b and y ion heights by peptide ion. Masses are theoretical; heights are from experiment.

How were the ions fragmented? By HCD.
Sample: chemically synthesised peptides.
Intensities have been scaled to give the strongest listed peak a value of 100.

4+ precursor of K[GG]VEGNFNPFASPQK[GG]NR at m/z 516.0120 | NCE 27
175.119 2.0 y(1)
289.162 9.0 y(2)
321.664 2.0 b(5)++
342.214 6.0 b(2)
378.709 16.0 y(5)++
386.872 18.0 y(9)+++
395.198 2.0 b(6)++
422.225 4.0 y(6)++
452.220 2.0 b(7)++
457.744 4.0 y(7)++
471.256 6.0 b(3)
528.278 4.0 b(4)
531.300 18.0 y(3)
579.804 100.0 y(9)++
636.826 4.0 y(10)++
642.321 40.0 b(5)
659.358 4.0 y(4)
756.411 22.0 y(5)
789.389 24.0 b(6)
843.443 13.0 y(6)
903.432 6.0 b(7)
914.480 16.0 y(7)
1061.549 5.0 y(8)

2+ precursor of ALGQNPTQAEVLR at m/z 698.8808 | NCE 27
175.119 6.0 y(1)
185.128 17.0 b(2)
242.150 3.0 b(3)
288.203 7.0 y(2)
370.208 11.0 b(4)
387.271 7.0 y(3)
457.259 11.0 y(8)++
484.251 19.0 b(5)
514.280 12.0 y(9)++
516.314 7.0 y(4)
578.309 4.0 y(10)++
581.304 2.0 b(6)
587.351 16.0 y(5)
606.820 8.0 y(11)++
663.362 5.0 y(12)++
682.352 2.0 b(7)
715.410 7.0 y(6)
810.410 1.0 b(8)
816.457 7.0 y(7)
881.448 1.0 b(9)
913.510 100.0 y(8)
1027.553 37.0 y(9)
1109.559 1.0 b(11)
1155.612 2.0 y(10)
1212.633 9.0 y(11)

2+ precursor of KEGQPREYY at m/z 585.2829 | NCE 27
182.081 10.0 y(1)
258.145 9.0 b(2)
315.166 3.0 b(3)
345.145 5.0 y(2)
413.214 4.0 b(7)++
443.225 6.0 b(4)
494.746 15.0 b(8)++
696.379 3.0 b(6)
727.341 56.0 y(5)
825.421 5.0 b(7)
855.400 4.0 y(6)
912.421 88.0 y(7)
988.485 3.0 b(8)
1041.464 100.0 y(8)

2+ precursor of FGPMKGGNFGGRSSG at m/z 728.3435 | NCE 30
205.097 3.0 b(2)
302.150 23.0 b(3)
406.204 2.0 y(4)
433.190 6.0 b(4)
463.226 2.0 y(5)
512.252 20.0 y(11)++
520.247 8.0 y(6)
561.285 6.0 b(5)
577.772 3.0 y(12)++
603.795 5.0 b(12)++
618.307 6.0 b(6)
626.299 63.0 y(13)++
647.311 3.0 b(13)++
654.809 44.0 y(14)++
667.316 7.0 y(7)
690.828 3.0 b(14)++
781.359 4.0 y(8)
789.371 3.0 b(8)
838.380 12.0 y(9)
895.402 100.0 y(10)
936.440 3.0 b(9)
1023.497 26.0 y(11)
1154.537 8.0 y(12)
1251.590 3.0 y(13)

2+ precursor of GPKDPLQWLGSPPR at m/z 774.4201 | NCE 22
155.081 11.0 b(2)
175.119 3.0 y(1)
272.172 3.0 y(2)
283.176 36.0 b(3)
369.224 43.0 y(3)
398.203 97.0 b(4)
456.257 8.0 y(4)
495.256 3.0 b(5)
513.278 23.0 y(5)
575.822 4.0 y(10)++
608.340 7.0 b(6)
626.362 14.0 y(6)
697.383 42.0 y(12)++
736.399 16.0 b(7)
745.909 7.0 y(13)++
812.441 21.0 y(7)
922.478 9.0 b(8)
940.500 8.0 y(8)
1035.562 15.0 b(9)
1053.584 3.0 y(9)
1150.637 100.0 y(10)
1179.616 28.0 b(11)
1265.664 43.0 y(11)
1276.668 3.0 b(12)
1393.759 4.0 y(12)

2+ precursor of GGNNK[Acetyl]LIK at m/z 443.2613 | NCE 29
115.050 18.0 b(2)
147.113 100.0 y(1)
229.093 7.0 b(3)
260.197 42.0 y(2)
343.136 6.0 b(4)
373.281 21.0 y(3)
386.240 6.0 y(6)++
513.242 6.0 b(5)
543.386 23.0 y(4)
626.326 6.0 b(6)
657.429 32.0 y(5)
739.410 6.0 b(7)
771.472 22.0 y(6)